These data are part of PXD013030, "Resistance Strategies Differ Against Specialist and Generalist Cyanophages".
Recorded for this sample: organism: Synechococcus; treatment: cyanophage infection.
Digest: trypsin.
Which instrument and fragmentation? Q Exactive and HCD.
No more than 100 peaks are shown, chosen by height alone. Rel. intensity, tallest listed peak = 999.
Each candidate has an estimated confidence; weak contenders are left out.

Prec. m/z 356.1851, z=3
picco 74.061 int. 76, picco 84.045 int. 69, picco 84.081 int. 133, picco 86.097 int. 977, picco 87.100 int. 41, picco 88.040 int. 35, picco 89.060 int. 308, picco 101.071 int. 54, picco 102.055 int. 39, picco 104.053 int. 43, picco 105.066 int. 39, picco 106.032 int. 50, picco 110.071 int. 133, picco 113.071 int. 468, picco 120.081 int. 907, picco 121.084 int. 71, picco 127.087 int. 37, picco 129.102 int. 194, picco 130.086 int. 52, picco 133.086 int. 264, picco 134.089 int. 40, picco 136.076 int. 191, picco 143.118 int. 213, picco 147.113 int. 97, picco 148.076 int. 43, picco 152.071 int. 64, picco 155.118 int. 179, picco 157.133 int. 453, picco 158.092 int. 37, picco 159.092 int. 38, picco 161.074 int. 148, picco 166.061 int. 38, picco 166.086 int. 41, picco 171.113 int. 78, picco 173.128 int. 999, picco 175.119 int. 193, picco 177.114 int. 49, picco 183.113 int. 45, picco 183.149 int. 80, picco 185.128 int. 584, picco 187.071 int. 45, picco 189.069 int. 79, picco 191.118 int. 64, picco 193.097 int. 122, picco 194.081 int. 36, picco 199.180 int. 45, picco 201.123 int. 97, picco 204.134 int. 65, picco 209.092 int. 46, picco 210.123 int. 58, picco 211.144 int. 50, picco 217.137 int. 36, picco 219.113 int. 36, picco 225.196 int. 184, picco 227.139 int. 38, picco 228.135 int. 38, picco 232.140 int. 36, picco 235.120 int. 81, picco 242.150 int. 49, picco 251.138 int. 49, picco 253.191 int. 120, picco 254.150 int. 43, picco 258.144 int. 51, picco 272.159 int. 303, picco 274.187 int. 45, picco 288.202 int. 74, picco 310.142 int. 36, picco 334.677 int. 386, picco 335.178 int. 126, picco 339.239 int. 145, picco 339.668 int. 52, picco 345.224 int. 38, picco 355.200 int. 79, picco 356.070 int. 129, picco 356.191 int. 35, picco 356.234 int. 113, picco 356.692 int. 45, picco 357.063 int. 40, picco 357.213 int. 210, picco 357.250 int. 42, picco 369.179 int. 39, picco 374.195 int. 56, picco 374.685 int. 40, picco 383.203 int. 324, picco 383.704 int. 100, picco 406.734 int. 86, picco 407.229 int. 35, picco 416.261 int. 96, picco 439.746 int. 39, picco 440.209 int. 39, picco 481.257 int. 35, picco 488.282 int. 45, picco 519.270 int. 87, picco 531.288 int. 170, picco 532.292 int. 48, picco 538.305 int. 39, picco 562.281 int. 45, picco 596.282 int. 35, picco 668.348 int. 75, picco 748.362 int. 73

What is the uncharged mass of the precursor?
1065.533 Da, found by subtracting 1.00728 from the m/z and multiplying the difference by 3.

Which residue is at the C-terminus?
Arginine, R.

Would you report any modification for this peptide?
Yes, as follows: deamidation on N6.

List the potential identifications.
GMLPHN[Deamidated]ALGR
Confidence: 99%

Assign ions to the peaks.
86.097 -> L/I immonium, 87.100 -> L/I immonium isotope, 104.053 -> M immonium, 110.071 -> H immonium, 158.092 -> y1-NH3, 161.074 -> a2, 175.119 -> y1, 189.069 -> b2, 232.140 -> y2, 242.150 -> internal ALG, 334.677 -> y6²⁺, 335.178 -> y6²⁺ isotope, 345.224 -> y3, 383.203 -> y7²⁺, 383.704 -> y7²⁺ isotope, 416.261 -> y4, 439.746 -> y8²⁺, 531.288 -> y5, 532.292 -> y5 isotope, 668.348 -> y6

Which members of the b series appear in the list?
b2.

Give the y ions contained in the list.
y1, y2, y3, y4, y5, y6, y7 and y8.

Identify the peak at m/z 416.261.
m/z 416.261 = y4; the last 4 residues (ALGR), charge 1+.

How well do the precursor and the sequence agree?
The calculated m/z equals 356.1869; accordingly, the error equals -5.1 ppm.